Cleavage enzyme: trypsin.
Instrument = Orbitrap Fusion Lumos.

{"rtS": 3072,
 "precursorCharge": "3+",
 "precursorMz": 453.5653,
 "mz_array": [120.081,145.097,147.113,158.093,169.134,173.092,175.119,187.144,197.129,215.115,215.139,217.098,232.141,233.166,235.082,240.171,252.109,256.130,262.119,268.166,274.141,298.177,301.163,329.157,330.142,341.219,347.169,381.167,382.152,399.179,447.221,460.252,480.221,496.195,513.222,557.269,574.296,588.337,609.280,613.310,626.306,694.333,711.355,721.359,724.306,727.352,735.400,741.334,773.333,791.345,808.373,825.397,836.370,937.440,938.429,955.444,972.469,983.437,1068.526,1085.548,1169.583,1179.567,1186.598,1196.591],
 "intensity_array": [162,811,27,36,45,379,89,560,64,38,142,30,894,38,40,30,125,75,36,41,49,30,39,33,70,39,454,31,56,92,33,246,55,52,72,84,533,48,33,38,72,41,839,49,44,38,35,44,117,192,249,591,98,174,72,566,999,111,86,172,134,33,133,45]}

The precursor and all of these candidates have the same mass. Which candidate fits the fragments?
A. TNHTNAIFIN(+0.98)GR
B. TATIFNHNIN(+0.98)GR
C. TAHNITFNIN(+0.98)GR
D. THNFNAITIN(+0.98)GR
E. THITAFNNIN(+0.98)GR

It's B: TATIFNHNIN(+0.98)GR. Matched ions (b and y): 4 for A, 12 for B, 8 for C, 4 for D and 5 for E.

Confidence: 99%
Ion assignments: 120.081 immonium F; 145.097 a2; 158.093 y1-NH3; 173.092 b2; 175.119 y1; 187.144 int. TI-CO; 197.129 int. TI-H2O; 215.115 y2-NH3; 215.139 int. TI; 232.141 y2; 252.109 int. NH; 256.130 b3-H2O; 262.119 int. FN; 274.141 b3; 329.157 y3-H2O; 330.142 y3-NH3; 347.169 y3; 399.179 int. FNH; 460.252 y4; 480.221 int. HNIN(+0.98); 513.222 int. FNHN; 557.269 y5-NH3; 574.296 y5; 694.333 y6-NH3; 711.355 y6; 808.373 y7-NH3; 825.397 y7; 955.444 y8-NH3; 972.469 y8; 1068.526 y9-NH3; 1085.548 y9; 1186.598 y10